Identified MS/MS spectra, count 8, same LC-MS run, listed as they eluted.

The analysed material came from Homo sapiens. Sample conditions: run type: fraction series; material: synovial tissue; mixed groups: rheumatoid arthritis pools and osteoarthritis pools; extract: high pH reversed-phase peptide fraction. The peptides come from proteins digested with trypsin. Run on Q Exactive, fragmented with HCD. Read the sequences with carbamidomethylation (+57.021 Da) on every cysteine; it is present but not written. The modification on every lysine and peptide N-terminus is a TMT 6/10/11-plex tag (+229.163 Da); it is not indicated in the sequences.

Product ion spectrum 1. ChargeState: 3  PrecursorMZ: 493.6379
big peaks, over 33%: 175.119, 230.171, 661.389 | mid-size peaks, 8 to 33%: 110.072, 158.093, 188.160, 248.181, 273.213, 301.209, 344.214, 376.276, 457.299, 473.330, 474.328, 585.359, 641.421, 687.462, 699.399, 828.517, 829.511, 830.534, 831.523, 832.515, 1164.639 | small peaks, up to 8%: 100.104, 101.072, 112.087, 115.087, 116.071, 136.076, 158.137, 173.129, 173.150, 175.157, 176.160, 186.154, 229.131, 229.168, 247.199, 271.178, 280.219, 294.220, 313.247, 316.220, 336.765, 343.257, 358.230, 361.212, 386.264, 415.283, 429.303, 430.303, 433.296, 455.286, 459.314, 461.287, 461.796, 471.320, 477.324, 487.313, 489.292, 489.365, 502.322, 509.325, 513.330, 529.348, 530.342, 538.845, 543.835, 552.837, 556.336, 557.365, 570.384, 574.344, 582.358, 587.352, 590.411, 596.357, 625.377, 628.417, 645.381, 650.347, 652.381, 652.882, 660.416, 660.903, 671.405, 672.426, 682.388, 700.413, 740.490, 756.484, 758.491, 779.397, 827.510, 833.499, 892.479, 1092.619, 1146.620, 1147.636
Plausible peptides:
  KIESTSSLR | 90%
Chemical formula: C58[13C]8H117N15[15N]2O20
Monoisotopic mass: 1477.8870 Da
Bond coverage: 7 of 8
Taxon: Homo sapiens
Order taken from the database: S4-T5
Ion assignments:
* 230.171 = cleaved tag
* 175.119 = y1
* 158.093 = y1-NH3
* 552.837 = b6^2
* 587.352 = b7-H2O^2
* 650.347 = y6
* 112.087 = R-NH3 immonium
* 596.357 = b7^2
* 892.479 = y8
* 415.283 = b3^2
* 271.178 = y2-NH3
* 509.325 = b5^2
* 294.220 = b1^2
* 779.397 = y7
* 543.835 = b6-H2O^2

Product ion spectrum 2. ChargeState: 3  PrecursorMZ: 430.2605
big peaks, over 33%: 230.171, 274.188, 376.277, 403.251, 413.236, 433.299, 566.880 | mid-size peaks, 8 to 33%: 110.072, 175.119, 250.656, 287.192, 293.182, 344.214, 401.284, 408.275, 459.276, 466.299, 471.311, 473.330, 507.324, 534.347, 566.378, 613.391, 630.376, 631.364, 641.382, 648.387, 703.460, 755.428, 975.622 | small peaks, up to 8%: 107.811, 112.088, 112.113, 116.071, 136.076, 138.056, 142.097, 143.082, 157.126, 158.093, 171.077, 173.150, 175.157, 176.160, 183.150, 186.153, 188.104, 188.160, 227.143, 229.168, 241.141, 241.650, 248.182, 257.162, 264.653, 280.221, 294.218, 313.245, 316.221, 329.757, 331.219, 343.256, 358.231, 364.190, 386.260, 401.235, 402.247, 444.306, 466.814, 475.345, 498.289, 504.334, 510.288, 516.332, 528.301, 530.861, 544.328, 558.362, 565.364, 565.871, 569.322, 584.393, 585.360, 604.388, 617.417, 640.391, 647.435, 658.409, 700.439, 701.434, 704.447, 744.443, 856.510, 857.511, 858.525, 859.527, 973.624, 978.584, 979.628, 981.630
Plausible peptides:
  GGSPLNTGK | 99%
Chemical formula: C50[13C]8H99N13[15N]2O17
Monoisotopic mass: 1287.7552 Da
Bond coverage: 8 of 8
Taxon: Homo sapiens
Order taken from the database: none
Ion assignments:
* 230.171 = cleaved tag
* 433.299 = y2
* 403.251 = a3
* 376.277 = y1
* 413.236 = b3-H2O
* 534.347 = y3
* 613.391 = a5
* 344.214 = b2
* 641.382 = b5
* 631.364 = y4-NH3
* 648.387 = y4
* 630.376 = y4-H2O
* 755.428 = b6
* 287.192 = b1
* 316.221 = a2
* 858.525 = y6
* 510.288 = b4-H2O
* 516.332 = y3-H2O
* 528.301 = b4
* 744.443 = y5-NH3

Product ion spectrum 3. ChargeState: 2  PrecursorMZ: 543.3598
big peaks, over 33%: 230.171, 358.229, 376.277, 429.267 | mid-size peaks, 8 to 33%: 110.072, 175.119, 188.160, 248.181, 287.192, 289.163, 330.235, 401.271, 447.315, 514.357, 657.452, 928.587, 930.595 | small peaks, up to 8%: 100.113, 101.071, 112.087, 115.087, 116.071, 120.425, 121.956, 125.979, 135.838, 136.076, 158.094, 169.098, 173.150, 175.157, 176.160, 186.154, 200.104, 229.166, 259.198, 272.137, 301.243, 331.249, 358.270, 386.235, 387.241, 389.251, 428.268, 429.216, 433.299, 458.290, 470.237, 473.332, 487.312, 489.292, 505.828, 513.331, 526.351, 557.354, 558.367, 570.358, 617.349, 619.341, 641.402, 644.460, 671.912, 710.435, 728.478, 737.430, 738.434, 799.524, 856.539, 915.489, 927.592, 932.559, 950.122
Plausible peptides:
  GAAIPAK | 90%
Chemical formula: C44[13C]8H90N10[15N]2O12
Monoisotopic mass: 1084.7010 Da
Bond coverage: 5 of 6
Taxon: Homo sapiens
Order taken from the database: I4-P5
Ion assignments:
* 429.267 = b3
* 230.171 = cleaved tag
* 376.277 = y1
* 358.229 = b2
* 401.271 = a3
* 330.235 = a2
* 287.192 = b1
* 657.452 = y4
* 447.315 = y2
* 259.198 = a1
* 710.435 = b6
* 799.524 = y6
* 169.098 = internal-PA

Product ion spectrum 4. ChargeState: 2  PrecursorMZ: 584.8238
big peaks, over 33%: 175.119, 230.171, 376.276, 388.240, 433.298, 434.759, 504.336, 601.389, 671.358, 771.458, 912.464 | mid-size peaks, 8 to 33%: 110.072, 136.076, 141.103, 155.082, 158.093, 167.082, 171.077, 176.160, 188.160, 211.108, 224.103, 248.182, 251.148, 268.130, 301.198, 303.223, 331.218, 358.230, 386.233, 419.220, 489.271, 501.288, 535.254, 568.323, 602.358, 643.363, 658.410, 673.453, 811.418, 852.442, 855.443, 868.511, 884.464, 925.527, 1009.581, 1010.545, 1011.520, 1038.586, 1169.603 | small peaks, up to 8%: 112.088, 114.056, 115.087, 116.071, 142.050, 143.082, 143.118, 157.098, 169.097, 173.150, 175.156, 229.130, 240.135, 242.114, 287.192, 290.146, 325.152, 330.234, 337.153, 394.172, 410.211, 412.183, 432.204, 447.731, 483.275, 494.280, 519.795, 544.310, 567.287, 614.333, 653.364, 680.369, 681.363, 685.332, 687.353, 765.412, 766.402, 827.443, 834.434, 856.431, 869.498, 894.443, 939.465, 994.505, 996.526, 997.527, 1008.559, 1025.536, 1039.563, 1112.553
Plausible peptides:
  QMIYSAAR | 90%
Chemical formula: C48[13C]4H86N13[15N]O14S
Monoisotopic mass: 1167.6273 Da
Bond coverage: 6 of 7
Taxon: Homo sapiens
Order taken from the database: none
Ion assignments:
* 230.171 = cleaved tag
* 175.119 = y1
* 358.230 = b1
* 602.358 = b3
* 489.271 = b2
* 136.076 = Y immonium
* 811.418 = y7
* 158.093 = y1-NH3
* 852.442 = b5
* 330.234 = a1
* 765.412 = b4
* 834.434 = b5-H2O
* 229.130 = y2-NH3
* 994.505 = b7
* 112.088 = R-NH3 immonium
* 567.287 = y5
* 680.369 = y6

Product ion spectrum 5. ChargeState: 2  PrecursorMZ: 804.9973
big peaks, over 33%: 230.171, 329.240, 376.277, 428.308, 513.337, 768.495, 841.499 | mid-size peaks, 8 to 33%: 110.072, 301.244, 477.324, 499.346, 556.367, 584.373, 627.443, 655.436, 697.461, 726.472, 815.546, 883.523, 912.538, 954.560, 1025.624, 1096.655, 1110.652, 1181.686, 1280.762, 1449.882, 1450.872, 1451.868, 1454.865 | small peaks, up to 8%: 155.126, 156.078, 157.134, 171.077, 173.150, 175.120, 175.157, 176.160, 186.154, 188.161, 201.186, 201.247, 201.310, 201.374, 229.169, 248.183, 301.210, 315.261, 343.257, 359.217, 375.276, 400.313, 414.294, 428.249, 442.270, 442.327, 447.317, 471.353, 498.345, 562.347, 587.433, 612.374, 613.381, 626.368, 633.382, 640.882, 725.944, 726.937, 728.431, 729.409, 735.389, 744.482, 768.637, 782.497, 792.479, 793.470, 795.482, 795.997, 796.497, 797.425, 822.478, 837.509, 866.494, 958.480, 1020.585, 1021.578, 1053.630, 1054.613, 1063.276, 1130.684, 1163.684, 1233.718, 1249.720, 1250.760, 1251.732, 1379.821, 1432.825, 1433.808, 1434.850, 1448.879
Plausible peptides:
  ALGSLPSGLAHK | 95%
Chemical formula: C67[13C]8H127N17[15N]2O19
Monoisotopic mass: 1607.9765 Da
Bond coverage: 7 of 11
Taxon: Homo sapiens
Order taken from the database: G3-P6, S7-G8
Ion assignments:
* 230.171 = cleaved tag
* 768.495 = b6
* 376.277 = y1
* 841.499 = y6
* 513.337 = y2
* 584.373 = y3
* 697.461 = y4
* 912.538 = b8
* 110.072 = H immonium
* 1096.655 = b10
* 1025.624 = b9
* 796.497 = precursor-NH3^2
* 795.997 = precursor-H2O^2
* 1233.718 = b11
* 301.210 = b1
* 837.509 = b7-H2O
* 414.294 = b2

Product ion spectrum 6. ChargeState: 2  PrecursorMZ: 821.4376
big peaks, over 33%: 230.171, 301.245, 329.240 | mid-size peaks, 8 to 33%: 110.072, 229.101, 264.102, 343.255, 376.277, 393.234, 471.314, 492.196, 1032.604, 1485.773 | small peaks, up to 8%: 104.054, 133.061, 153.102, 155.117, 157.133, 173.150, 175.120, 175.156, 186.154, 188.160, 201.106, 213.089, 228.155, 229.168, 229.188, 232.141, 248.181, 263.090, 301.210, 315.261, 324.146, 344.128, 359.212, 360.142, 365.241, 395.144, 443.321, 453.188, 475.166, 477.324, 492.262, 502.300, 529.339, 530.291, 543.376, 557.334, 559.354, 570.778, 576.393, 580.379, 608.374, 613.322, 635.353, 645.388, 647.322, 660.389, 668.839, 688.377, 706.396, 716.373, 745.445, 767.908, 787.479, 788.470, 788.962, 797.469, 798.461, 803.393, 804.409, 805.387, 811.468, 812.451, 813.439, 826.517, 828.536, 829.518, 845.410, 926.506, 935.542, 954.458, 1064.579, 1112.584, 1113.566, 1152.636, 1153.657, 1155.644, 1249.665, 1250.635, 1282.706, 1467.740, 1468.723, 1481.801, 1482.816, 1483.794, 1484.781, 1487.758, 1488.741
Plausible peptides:
  YHWEHTGLTLR | 90%
Chemical formula: C73[13C]4H113N20[15N]O19
Monoisotopic mass: 1640.8626 Da
Bond coverage: 7 of 10
Taxon: Homo sapiens
Order taken from the database: H5-T6, L8-L10
Ion assignments:
* 230.171 = cleaved tag
* 110.072 = H immonium
* 393.234 = b1
* 175.120 = y1
* 530.291 = b2
* 1249.665 = y10
* 1112.584 = y9
* 688.377 = a3
* 845.410 = b4
* 797.469 = y7
* 926.506 = y8
* 365.241 = a1
* 502.300 = a2
* 716.373 = b3
* 1467.740 = b10
* 559.354 = y5
* 570.778 = b7^2
* 668.839 = b9-H2O^2

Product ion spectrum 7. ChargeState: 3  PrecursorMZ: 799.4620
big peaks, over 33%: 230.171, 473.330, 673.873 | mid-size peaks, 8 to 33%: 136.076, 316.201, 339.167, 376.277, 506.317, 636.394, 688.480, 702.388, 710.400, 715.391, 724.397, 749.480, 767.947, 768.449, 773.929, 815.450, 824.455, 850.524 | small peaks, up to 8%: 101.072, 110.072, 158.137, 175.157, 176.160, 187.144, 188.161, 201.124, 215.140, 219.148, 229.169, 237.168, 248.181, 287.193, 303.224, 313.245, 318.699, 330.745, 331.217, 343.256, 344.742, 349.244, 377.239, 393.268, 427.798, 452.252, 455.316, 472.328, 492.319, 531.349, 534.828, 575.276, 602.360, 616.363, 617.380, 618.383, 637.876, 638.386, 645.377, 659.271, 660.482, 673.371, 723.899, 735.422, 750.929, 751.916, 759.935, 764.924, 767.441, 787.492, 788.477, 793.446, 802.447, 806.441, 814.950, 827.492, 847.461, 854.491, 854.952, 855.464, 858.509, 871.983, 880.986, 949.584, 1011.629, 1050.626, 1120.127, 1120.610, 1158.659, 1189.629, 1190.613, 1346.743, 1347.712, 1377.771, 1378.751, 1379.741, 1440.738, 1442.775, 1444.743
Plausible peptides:
  TKPPEGYDTVTLYPK | 99%
Chemical formula: C103[13C]12H181N20[15N]3O31
Monoisotopic mass: 2395.3607 Da
Bond coverage: 13 of 14
Taxon: Homo sapiens
Order taken from the database: P4-E5
Ion assignments:
* 473.330 = y2
* 230.171 = cleaved tag
* 673.873 = b8^2
* 376.277 = y1
* 724.397 = b9^2
* 636.394 = y3
* 815.450 = b11-H2O^2
* 850.524 = y5
* 688.480 = b2
* 506.317 = b5^2
* 715.391 = b9-H2O^2
* 773.929 = b10^2
* 824.455 = b11^2
* 136.076 = Y immonium
* 749.480 = y4
* 344.742 = b2^2
* 764.924 = b10-H2O^2
* 616.363 = b7^2
* 534.828 = b6^2
* 1346.743 = b8
* 331.217 = b1
* 660.482 = a2
* 659.271 = internal-PPEGYD
* 237.168 = y2^2
* 618.383 = y3-H2O
* 187.144 = internal-TL-CO
* 1011.629 = b5
* 215.140 = internal-TL
* 1050.626 = y7
* 854.952 = y13^2
* 201.124 = internal-TV
* 949.584 = y6
* 793.446 = precursor-H2O^3
* 880.986 = b12^2
* 455.316 = y2-H2O
* 871.983 = b12-H2O^2
* 393.268 = b3^2
* 806.441 = y12^2
* 318.699 = y3^2
* 303.224 = a1

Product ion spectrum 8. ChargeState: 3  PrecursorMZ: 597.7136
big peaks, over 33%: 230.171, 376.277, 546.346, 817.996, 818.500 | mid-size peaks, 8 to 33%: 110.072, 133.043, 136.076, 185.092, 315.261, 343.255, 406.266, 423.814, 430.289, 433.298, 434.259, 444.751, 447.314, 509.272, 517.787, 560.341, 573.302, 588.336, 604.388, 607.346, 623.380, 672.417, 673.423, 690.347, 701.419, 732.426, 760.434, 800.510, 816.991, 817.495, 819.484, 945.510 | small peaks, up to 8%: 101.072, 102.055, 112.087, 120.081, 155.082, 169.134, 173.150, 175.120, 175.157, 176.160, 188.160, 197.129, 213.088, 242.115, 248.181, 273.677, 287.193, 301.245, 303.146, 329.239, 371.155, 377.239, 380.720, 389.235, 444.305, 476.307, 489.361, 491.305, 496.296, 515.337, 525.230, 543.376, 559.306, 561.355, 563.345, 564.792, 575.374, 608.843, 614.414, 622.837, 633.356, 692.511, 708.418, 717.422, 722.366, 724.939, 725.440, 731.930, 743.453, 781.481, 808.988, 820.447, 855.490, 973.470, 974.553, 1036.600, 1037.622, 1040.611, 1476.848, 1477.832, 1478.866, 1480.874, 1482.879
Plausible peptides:
  LTAVESDLKK | 90%
Chemical formula: C72[13C]12H146N15[15N]3O23
Monoisotopic mass: 1790.1122 Da
Bond coverage: 7 of 9
Taxon: Homo sapiens
Order taken from the database: S6-D7, L8-K9
Ion assignments:
* 230.171 = cleaved tag
* 376.277 = y1
* 423.814 = y3^2
* 343.255 = b1
* 945.510 = b7
* 315.261 = a1
* 515.337 = b3
* 708.418 = b9^2
* 725.440 = b5-H2O
* 724.939 = y9^2
* 614.414 = b4
* 444.305 = b2
* 743.453 = b5
* 102.055 = E immonium